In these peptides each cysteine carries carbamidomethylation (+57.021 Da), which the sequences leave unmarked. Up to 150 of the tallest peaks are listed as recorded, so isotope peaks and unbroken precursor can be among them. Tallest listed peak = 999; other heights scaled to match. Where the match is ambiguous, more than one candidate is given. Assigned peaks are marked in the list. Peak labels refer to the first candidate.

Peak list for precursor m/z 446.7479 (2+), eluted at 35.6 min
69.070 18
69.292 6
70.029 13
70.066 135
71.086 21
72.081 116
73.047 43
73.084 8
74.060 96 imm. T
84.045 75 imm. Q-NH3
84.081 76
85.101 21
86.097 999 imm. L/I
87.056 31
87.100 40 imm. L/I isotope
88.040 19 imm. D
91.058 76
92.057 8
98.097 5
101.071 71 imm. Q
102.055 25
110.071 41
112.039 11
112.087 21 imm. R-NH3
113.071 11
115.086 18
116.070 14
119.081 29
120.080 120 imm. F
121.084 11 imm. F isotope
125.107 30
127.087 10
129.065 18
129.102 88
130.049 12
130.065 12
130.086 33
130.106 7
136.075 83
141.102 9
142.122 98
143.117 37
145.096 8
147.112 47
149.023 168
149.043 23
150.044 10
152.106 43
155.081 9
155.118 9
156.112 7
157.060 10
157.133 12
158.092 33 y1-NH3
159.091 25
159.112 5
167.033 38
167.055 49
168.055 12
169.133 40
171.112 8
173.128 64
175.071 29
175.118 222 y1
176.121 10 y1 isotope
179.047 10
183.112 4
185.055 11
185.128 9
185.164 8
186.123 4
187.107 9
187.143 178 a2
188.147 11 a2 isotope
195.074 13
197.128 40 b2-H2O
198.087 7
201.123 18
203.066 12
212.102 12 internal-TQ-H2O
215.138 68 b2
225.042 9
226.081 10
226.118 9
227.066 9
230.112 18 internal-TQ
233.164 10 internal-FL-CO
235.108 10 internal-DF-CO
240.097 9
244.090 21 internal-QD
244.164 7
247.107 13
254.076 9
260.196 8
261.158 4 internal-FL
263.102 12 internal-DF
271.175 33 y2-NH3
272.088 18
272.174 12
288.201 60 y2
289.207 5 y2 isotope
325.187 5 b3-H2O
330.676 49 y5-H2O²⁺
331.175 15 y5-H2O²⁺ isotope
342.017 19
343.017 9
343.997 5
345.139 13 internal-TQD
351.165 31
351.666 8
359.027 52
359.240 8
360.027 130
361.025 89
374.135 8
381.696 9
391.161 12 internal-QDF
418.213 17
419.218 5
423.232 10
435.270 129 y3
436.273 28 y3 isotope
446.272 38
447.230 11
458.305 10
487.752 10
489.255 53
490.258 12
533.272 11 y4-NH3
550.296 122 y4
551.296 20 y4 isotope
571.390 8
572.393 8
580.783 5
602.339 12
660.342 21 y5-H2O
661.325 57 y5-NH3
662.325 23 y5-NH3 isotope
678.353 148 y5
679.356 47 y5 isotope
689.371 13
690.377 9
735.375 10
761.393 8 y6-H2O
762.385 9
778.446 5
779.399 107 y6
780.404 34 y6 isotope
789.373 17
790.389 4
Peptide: LTQDFLR
How sure: very strong
Modified residues: none | Monoisotopic mass: 891.4814 Da | Backbone bonds with an ion: 6 of 6 | Protein match: Translocator of the inner chloroplast envelope membrane 110k (Tic110, B7GEF3) | Protein's organism: Phaeodactylum tricornutum

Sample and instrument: The sample under study is from Phaeodactylum tricornutum. The sample: material: cells. For digestion, trypsin was used. Instrument | Q Exactive Plus.